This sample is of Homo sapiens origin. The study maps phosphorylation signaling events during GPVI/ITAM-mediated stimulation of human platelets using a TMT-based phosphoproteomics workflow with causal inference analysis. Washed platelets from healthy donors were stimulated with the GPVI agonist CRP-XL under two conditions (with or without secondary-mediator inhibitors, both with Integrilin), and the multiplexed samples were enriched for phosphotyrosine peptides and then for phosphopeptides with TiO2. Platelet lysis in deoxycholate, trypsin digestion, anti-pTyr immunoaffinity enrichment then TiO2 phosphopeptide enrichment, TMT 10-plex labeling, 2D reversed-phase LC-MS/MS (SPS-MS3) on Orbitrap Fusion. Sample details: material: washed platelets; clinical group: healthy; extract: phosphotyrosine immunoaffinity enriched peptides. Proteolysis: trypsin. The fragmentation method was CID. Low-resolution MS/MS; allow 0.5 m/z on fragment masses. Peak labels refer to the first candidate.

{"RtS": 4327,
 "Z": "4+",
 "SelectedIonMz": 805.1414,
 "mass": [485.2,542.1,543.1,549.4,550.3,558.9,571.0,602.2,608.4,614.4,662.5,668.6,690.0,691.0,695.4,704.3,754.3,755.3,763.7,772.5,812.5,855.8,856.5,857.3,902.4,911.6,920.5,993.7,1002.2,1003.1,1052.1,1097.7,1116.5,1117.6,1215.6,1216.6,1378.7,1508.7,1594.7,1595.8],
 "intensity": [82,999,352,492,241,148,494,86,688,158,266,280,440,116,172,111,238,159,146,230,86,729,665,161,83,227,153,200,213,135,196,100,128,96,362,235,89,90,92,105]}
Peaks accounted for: y11(3+) = 542.1 | y7(2+) = 549.4 | b8(2+) = 558.9 | y12(3+) = 571.0 | b9(2+) or y13-18(3+) = 608.4 | y14(3+) = 668.6 | b10(2+) = 690.0 | b11(2+) = 754.3 | y11(2+) = 812.5 | y12(2+) = 855.8 | y13-18(2+) = 911.6 | y13(2+) = 920.5 | y14(2+) = 1002.2 | y7 = 1097.7 | b8 = 1116.5 | b8 M+1 = 1117.6 | b9 = 1215.6 | b9 M+1 = 1216.6 | b10 = 1378.7 | y10-18 = 1508.7 | b12 = 1594.7 | b12 M+1 = 1595.8
Proposed sequence: [TMT6plex]-EALPMDTEVYESPY[Phospho]ADPEEIRPK[TMT6plex] (strong)
Elemental formula: C134[13C]8H220N29[15N]2O49PS; Error: +0.7 ppm; Share of listed intensity explained: 65%; Protein: Tyrosine-protein kinase SYK (SYK, P43405); Residues whose order the peaks leave open: E1-E8, P13-D16, P17-K23